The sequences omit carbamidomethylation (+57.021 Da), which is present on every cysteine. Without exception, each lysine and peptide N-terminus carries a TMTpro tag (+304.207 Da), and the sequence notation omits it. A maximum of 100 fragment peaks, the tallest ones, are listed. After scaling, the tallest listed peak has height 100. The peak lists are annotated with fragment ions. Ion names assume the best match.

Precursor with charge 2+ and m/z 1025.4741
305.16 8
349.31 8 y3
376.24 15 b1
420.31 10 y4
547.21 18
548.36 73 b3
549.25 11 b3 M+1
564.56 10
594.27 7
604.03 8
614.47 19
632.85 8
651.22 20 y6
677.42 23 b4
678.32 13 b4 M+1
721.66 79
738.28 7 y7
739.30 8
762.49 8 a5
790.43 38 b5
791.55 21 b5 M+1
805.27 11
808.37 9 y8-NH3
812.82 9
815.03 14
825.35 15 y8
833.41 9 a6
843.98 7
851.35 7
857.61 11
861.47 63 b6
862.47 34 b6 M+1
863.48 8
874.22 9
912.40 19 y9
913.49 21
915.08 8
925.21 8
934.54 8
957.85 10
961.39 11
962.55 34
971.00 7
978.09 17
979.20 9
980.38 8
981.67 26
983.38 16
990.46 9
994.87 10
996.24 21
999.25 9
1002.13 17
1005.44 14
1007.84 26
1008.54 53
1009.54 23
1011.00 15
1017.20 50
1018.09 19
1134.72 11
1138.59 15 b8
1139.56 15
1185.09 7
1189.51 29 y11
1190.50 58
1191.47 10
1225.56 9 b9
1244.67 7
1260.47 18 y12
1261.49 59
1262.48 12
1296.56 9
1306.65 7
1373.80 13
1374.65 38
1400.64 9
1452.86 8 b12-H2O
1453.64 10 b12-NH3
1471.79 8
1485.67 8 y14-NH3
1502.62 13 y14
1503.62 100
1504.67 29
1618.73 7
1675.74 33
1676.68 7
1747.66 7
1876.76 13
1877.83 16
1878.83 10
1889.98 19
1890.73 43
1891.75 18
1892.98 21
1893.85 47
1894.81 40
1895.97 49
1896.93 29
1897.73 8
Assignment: AGDELAYNSSSACASSR (prob. 99%)
Calculated mass: 2048.9394 Da
Precursor error: -2.8 ppm
Explained intensity: 26%
Bonds covered: 11 of 16
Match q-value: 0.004
Protein's organism: Homo sapiens
Neutral mass: 2048.934 Da
Order not shown by the fragments: G2-D3, Y7-N8, A12-C13, S15-R17

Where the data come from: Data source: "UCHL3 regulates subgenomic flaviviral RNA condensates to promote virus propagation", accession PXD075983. Sample: Homo sapiens. Sample conditions: strain: HEK293; material: streptavidin pulldown of cell lysate; extract: biotinylated proteins (BASU proximity labelling, streptavidin enrichment); mixed conditions: ZIKV sfRNA-BoxB or control RNA motif, Zika virus or mock infection. The proteins underwent trypsin digestion. Spectra were recorded on Q Exactive HF using CID fragmentation. Fragment m/z values are accurate only to about 0.5.